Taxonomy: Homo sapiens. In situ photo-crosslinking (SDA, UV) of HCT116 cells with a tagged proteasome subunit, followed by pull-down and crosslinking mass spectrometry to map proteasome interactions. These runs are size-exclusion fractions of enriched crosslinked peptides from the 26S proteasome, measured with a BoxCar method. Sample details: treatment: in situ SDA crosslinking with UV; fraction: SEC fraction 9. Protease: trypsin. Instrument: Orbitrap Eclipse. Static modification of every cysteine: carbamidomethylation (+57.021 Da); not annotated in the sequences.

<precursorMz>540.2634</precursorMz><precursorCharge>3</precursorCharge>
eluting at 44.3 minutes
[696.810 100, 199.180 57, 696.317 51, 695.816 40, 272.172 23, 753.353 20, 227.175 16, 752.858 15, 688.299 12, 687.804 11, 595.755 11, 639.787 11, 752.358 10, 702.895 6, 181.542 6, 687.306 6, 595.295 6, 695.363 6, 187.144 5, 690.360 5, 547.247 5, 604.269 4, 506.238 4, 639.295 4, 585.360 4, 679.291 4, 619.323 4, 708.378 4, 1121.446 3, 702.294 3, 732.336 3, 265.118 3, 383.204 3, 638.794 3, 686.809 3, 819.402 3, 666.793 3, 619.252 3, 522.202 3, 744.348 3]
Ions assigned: 272.17 [y2] | 619.25 [y5] | 732.34 [y6] | 547.25 [y9^2] | 604.27 [y10^2] | 639.79 [y11^2] | 696.81 [y12^2] | 753.35 [y13^2] | 227.18 [b2] | 595.76 [y10-17^2] | 687.80 [y12-18^2] | 688.30 [y12-17^2] | 744.35 [y13-18^2] | 199.18 [a2]
Best candidate: LINANMMVLGHEPR and an aluminium ion in place of three protons (+23.958 Da), position not fixed by the fragments
Est. probability: 0.90
Close rivals: none found
Neutral mass: 1617.768 Da